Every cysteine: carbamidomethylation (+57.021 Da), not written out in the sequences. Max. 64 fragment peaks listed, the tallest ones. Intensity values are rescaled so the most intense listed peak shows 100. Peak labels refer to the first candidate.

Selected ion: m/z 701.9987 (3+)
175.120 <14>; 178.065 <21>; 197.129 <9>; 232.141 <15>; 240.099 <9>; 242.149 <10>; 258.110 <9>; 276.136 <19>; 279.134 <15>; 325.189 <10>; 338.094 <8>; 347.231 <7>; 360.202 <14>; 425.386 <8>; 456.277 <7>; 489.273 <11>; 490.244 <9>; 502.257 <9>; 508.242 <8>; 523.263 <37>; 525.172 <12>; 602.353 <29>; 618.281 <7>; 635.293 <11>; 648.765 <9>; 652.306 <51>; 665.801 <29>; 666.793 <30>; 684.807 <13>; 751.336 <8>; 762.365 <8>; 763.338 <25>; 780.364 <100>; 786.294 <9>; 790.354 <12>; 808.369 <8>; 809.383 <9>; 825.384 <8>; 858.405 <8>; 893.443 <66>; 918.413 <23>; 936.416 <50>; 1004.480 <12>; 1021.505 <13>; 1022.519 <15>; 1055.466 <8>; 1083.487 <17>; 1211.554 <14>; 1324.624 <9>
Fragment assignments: 175.120 [y1 +R], 232.141 [y2 +G], 360.202 [y3 +Q], 523.263 [y4 +Y], 652.306 [y5 +E], 780.364 [y6 +Q], 893.443 [y7 +I], 1021.505 [y8 +Q], 258.110 [b2 +EQ], 508.242 [b4 +LH], 751.336 [b6 +QD], 808.369 [b7 +G], 936.416 [b8 +Q], 1083.487 [b9 +F], 1211.554 [b10 +Q], 1324.624 [b11 +I], 762.365 [y6-H2O], 763.338 [y6-NH3], 1004.480 [y8-NH3], 502.257 [y8-H2O^2], 858.405 [y14-H2O^2], 240.099 [b2-H2O], 490.244 [b4-H2O], 790.354 [b7-H2O], 918.413 [b8-H2O], 242.149 [int(QL)], 276.136 [int(QF)]
Ranking:
1. EQLHQDGQFQIQEYQGR [0.99]
Calculated monoisotopic mass: 2102.9770 Da; Precursor error: -1.3 ppm; Intensity explained: 67%; Bonds covered: 13 of 16; From protein: Membrane-spanning 4-domains subfamily A member 14 (MS4A14, A0A8U0N6J8); Residues: 663-679; Observed mass: 2102.974 Da; Residues whose order the peaks leave open: E1-Q2, L3-H4, Q5-D6

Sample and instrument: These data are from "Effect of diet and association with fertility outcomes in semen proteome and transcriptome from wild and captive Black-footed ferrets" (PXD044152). The analysed material came from Mustela nigripes. Proteolysis: trypsin.